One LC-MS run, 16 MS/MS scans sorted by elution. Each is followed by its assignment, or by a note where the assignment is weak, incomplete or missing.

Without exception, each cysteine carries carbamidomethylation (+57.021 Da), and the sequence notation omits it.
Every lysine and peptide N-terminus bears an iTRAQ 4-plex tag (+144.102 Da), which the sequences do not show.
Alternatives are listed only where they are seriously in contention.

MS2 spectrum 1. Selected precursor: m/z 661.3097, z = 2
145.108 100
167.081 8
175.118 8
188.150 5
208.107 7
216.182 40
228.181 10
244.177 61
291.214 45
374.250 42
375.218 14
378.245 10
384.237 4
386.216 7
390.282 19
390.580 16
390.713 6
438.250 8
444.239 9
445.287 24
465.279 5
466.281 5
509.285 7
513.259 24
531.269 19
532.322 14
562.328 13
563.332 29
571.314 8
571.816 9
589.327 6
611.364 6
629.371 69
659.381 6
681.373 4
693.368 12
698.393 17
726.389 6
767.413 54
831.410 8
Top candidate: VMS[+79.9663]SPSAM[+15.9949]K, probability 0.55; alternatively VMSS[+79.9663]PSAM[+15.9949]K, probability 0.45
Localization is not certain.
Peaks accounted for under the best match:
y1: 291.214
y2: 438.250
y3: 509.285
y5: 693.368
b1: 244.177
b2: 375.218
y2-CH4SO: 374.250
y3-CH4SO: 445.287
y4-CH4SO: 532.322
y5-CH4SO: 629.371
b3-H3PO4: 444.239
b4-H3PO4: 531.269
a1: 216.182
whole tag: 145.108

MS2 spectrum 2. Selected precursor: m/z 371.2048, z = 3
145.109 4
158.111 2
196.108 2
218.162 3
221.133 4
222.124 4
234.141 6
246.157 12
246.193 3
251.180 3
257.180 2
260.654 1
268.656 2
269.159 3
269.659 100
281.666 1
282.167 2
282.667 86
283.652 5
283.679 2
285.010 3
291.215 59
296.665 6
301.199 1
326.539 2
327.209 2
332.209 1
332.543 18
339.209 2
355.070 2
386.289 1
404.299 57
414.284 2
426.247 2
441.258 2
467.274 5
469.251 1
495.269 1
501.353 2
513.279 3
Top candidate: TPTS[+79.9663]PIK, probability 0.85; alternatively TPTS[+79.9663]PLK, probability 0.05
These differ only by I and L, which have the same mass.
Molecular formula: C41[13C]6H83N10[15N]2O16P
Calculated mass: 1110.5930 Da
Peaks accounted for under the best match:
y1: 291.215
y2: 404.299
y3: 501.353
y3^2: 251.180
b1: 246.157
y2-H2O: 386.289
b3-H2O: 426.247
b4-H3PO4: 513.279
a1: 218.162
whole tag: 145.109

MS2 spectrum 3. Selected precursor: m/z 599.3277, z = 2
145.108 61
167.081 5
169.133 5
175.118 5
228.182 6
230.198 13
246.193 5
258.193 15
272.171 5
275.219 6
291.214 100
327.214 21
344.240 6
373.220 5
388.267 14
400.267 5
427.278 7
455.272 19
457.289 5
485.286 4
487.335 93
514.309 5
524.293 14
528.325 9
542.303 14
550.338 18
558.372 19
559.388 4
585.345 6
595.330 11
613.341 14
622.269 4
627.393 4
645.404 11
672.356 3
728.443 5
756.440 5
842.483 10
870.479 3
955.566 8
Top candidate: IS[+79.9663]QSAPVK, probability 0.99
Molecular formula: C44[13C]6H89N12[15N]2O17P
Calculated mass: 1196.6410 Da
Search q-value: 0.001
Peaks accounted for:
y1: 291.214
y3: 487.335
y4: 558.372
y5: 645.404
b1: 258.193
y5-H2O: 627.393
y6-NH3: 756.440
y7-H3PO4: 842.483
b2-H3PO4: 327.214
b3-H3PO4: 455.272
b4-H3PO4: 542.303
b4-H2O: 622.269
b5-H3PO4: 613.341
a1: 230.198
p-H3PO4^2: 550.338
whole tag: 145.108

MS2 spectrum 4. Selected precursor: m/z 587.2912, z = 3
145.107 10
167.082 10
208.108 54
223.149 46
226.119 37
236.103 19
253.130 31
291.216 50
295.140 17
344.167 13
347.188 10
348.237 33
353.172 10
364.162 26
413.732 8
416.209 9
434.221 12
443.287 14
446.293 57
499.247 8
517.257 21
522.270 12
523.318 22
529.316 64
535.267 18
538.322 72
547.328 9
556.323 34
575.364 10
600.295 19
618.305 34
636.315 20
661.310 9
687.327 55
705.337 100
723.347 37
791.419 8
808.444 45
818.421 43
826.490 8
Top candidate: AMSTTSISS[+79.9663]PQPGK, probability 0.85; alternatively AMSTTSIS[+79.9663]SPQPGK, probability 0.10
Localization is not certain.
Molecular formula: C65[13C]6H123N18[15N]2O27PS
Calculated mass: 1758.8467 Da
Peaks accounted for under the best match:
y1: 291.216
y2: 348.237
y3^2: 223.149
b2: 347.188
b3: 434.221
b4: 535.267
b5: 636.315
b6: 723.347
y4-NH3: 556.323
y7-H3PO4^2: 413.732
b3-H2O: 416.209
b4-H2O: 517.257
b5-H2O: 618.305
b6-H2O: 705.337
b7-H2O: 818.421
int PQ: 226.119

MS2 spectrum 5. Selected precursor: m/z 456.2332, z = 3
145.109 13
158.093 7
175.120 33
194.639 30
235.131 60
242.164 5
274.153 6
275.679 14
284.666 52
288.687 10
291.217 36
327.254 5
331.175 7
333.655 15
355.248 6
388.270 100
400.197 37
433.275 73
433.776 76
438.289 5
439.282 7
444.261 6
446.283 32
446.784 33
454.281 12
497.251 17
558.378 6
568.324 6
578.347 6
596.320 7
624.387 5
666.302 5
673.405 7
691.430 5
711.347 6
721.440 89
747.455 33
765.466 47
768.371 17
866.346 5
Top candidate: unassigned

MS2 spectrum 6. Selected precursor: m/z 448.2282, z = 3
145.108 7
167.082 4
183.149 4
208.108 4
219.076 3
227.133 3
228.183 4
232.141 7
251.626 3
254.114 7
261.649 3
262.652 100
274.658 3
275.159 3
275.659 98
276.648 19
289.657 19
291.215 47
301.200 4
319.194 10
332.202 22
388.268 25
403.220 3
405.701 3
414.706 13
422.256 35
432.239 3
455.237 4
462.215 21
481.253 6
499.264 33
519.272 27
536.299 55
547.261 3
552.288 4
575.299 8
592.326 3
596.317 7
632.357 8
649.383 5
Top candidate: SPTS[+79.9663]PLNMK, probability 0.65; alternatively SPT[+79.9663]SPLNMK, probability 0.35
Localization is not certain.
Peaks accounted for under the best match:
y1: 291.215
y2: 422.256
y3: 536.299
y4: 649.383
b1: 232.141
y3-NH3: 519.272
y4-NH3: 632.357
y8-H2O^2: 547.261
b4-H3PO4: 499.264
b5-H3PO4: 596.317
a2: 301.200
whole tag: 145.108

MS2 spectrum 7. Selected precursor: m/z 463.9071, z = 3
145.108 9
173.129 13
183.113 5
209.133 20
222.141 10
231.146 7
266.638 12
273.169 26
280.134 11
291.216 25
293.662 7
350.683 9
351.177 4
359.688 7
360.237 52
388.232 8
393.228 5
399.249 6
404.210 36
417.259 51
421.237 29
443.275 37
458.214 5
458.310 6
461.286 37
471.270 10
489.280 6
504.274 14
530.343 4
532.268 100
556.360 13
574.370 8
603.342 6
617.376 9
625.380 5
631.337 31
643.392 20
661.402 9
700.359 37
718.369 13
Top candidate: QMQVSLTS[+79.9663]K, probability 0.99
Molecular formula: C50[13C]6H101N14[15N]2O20PS
Calculated mass: 1388.6978 Da
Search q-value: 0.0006
Peaks accounted for:
y1: 291.216
y2: 458.214
y3^2: 280.134
b1: 273.169
b2: 404.210
b3: 532.268
b4: 631.337
b5: 718.369
y2-H3PO4: 360.237
y3-H3PO4: 461.286
y3-H3PO4^2: 231.146
y4-H3PO4: 574.370
y5-H3PO4: 661.402
b5-H2O: 700.359
a3: 504.274
a4: 603.342
whole tag: 145.108

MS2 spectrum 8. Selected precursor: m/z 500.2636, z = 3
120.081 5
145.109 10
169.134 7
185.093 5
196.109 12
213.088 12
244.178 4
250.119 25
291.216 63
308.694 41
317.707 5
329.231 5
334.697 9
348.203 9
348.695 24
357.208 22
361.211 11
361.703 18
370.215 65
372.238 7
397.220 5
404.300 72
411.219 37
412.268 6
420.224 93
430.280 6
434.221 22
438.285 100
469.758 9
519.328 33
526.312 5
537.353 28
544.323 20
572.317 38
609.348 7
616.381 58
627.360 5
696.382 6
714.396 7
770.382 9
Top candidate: LATNT[+79.9663]SAPDLK, probability 0.65; alternatively LATNTS[+79.9663]APDLK, probability 0.35
Localization is not certain.
Peaks accounted for under the best match:
y1: 291.216
y2: 404.300
y3: 519.328
y4: 616.381
y4^2: 308.694
b2: 329.231
b3: 430.280
b4: 544.323
y10-H3PO4^2: 572.317
b3-H2O: 412.268
b4-H2O: 526.312
b5-H3PO4: 627.360
b6-H3PO4: 714.396
whole tag: 145.109

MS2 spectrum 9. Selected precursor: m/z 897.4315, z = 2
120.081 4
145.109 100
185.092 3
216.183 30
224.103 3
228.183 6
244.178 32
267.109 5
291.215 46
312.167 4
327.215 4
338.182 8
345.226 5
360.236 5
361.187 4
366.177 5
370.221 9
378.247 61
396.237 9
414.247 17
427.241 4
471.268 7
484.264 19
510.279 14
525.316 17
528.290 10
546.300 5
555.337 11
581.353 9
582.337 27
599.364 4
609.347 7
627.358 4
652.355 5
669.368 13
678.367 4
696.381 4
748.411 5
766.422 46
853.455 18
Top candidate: VTS[+79.9663]GGVSESPSGFSK, probability 0.85; alternatively VTSGGVS[+79.9663]ESPSGFSK, probability 0.10
Localization is not certain.
Molecular formula: C68[13C]6H121N18[15N]2O29P
Calculated mass: 1792.8488 Da
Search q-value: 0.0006
Peaks accounted for under the best match:
y1: 291.215
y2: 378.247
y3: 525.316
y4: 582.337
y5: 669.368
y6: 766.422
y7: 853.455
b1: 244.178
b2: 345.226
y2-H2O: 360.236
y6-H2O: 748.411
b2-H2O: 327.215
b3-H3PO4: 414.247
b4-H3PO4: 471.268
b5-H3PO4: 528.290
b6-H3PO4: 627.358
a1: 216.183
int SP: 185.092
immonium F: 120.081
whole tag: 145.109

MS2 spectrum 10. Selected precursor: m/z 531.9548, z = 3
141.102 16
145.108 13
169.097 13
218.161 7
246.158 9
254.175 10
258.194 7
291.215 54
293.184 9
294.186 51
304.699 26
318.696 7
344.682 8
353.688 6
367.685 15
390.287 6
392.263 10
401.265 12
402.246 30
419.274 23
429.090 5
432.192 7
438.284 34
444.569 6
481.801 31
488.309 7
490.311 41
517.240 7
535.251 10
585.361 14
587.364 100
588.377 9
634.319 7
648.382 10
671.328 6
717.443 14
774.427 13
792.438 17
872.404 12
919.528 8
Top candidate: LPT[+79.9663]PTSSVPAQK, probability 0.95
Molecular formula: C62[13C]6H117N16[15N]2O23P
Calculated mass: 1592.8419 Da
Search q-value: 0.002
Peaks accounted for:
y1: 291.215
y2: 419.274
y3: 490.311
y4: 587.364
y4^2: 294.186
b1: 258.194
y2-H2O: 401.265
y2-NH3: 402.246
b3-H3PO4: 438.284
int PA-CO: 141.102
int PA: 169.097

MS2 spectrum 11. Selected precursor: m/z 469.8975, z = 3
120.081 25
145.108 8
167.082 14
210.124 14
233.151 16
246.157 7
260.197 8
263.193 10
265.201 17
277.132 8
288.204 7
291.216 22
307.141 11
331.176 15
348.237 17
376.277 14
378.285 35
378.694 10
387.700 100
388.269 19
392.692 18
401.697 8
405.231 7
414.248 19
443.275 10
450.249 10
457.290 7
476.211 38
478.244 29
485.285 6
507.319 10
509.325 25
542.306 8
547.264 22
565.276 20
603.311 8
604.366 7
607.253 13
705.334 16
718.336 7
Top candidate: unknown

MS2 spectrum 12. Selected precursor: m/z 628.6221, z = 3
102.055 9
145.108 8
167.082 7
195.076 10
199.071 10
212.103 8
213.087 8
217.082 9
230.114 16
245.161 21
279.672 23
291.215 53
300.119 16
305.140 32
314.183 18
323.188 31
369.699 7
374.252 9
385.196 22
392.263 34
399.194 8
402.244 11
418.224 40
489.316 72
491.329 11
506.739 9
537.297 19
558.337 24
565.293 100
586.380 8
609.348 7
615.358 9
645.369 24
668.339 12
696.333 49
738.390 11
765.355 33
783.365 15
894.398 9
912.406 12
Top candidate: CIFMSETQSS[+79.9663]PTK, probability 0.98
Molecular formula: C71[13C]6H127N18[15N]2O28PS2
Calculated mass: 1882.8450 Da
Peaks accounted for:
y1: 291.215
y2: 392.263
y3: 489.316
y3^2: 245.161
b1: 305.140
b2: 418.224
b3: 565.293
b4: 696.333
b5: 783.365
b6: 912.406
y2-H2O: 374.252
y4-H3PO4: 558.337
y4-H3PO4^2: 279.672
y5-H3PO4: 645.369
y5-H3PO4^2: 323.188
b5-H2O: 765.355
b6-H2O: 894.398
a3: 537.297
a4: 668.339
int SE-H2O: 199.071
int TQ-H2O: 212.103
int SE: 217.082
int TQ: 230.114
immonium E: 102.055
whole tag: 145.108

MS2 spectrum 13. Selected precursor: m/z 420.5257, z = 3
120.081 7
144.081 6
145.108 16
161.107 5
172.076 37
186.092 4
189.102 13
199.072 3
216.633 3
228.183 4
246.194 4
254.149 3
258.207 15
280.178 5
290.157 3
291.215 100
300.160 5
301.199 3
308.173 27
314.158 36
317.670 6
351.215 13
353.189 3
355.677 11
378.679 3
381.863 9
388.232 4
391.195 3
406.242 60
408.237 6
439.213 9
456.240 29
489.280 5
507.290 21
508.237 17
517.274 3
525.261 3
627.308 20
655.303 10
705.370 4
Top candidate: YMS[+79.9663]FTDK, probability 0.99
Molecular formula: C48[13C]6H83N10[15N]2O18PS
Calculated mass: 1258.5549 Da
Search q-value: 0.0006
Peaks accounted for:
y1: 291.215
y2: 406.242
y3: 507.290
y3^2: 254.149
b1: 308.173
b2: 439.213
y2-H2O: 388.232
y3-H2O: 489.280
b3-H3PO4: 508.237
b4-H3PO4: 655.303
a1: 280.178
immonium F: 120.081
whole tag: 145.108

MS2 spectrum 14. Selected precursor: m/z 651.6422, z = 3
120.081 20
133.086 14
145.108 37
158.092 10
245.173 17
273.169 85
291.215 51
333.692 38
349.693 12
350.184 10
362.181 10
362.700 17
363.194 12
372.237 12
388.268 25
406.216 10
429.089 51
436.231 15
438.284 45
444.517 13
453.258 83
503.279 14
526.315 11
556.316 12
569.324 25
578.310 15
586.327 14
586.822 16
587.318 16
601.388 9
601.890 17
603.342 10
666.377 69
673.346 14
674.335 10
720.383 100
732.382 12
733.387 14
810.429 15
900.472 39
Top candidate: VQMTS[+79.9663]PSSTGSPMFK, probability 0.60; alternatively VQMT[+79.9663]SPSSTGSPMFK, probability 0.25; alternatively VQMTSPS[+79.9663]STGSPMFK, probability 0.05
Localization is not certain.
Peaks accounted for under the best match:
y1: 291.215
y2: 438.284
y3: 569.324
y4: 666.377
y4^2: 333.692
y6: 810.429
b2: 372.237
b3: 503.279
b5-H3PO4: 673.346
immonium F: 120.081
whole tag: 145.108

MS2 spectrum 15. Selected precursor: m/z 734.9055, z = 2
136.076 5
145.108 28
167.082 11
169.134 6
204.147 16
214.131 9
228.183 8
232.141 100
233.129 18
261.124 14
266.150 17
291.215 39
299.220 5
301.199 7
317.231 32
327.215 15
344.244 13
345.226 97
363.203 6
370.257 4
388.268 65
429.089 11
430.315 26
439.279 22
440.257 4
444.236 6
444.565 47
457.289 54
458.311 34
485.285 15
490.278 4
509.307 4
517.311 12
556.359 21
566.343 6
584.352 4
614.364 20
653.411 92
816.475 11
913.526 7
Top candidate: SILPYPVS[+79.9663]PK, probability 0.99
Molecular formula: C61[13C]6H110N13[15N]2O19P
Calculated mass: 1467.7982 Da
Peaks accounted for:
y1: 291.215
y2: 388.268
b1: 232.141
b2: 345.226
b3: 458.311
y2-H2O: 370.257
y3-H3PO4: 457.289
y4-H3PO4: 556.359
y5-H3PO4: 653.411
y6-H3PO4: 816.475
y7-H3PO4: 913.526
b2-H2O: 327.215
a1: 204.147
a2: 317.231
a3: 430.315
int PY-CO: 233.129
int PY: 261.124
immonium Y: 136.076
whole tag: 145.108

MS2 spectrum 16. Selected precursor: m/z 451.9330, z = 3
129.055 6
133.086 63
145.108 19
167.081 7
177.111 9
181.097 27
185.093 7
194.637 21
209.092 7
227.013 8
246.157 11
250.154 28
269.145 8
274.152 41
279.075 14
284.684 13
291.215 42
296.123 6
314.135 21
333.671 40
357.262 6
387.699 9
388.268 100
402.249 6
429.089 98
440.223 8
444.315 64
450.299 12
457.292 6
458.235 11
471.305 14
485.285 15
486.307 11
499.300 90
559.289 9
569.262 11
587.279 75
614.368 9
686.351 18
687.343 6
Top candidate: no reliable match

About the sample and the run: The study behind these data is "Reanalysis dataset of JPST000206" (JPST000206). The analysed material came from Homo sapiens. Quantitative phosphoproteomics comparing a metastatic clone of the colorectal cancer cell line HCT116 with its non-metastatic parent clone. Conditions of this sample: strain: HCT116; material: cells; extract: IMAC phosphopeptide enrichment; itraq mix: metastatic clone (116, 117) and non-metastatic parent clone (114, 115). The enzyme used for digestion was trypsin. The mass spectrometer was LTQ Orbitrap Velos.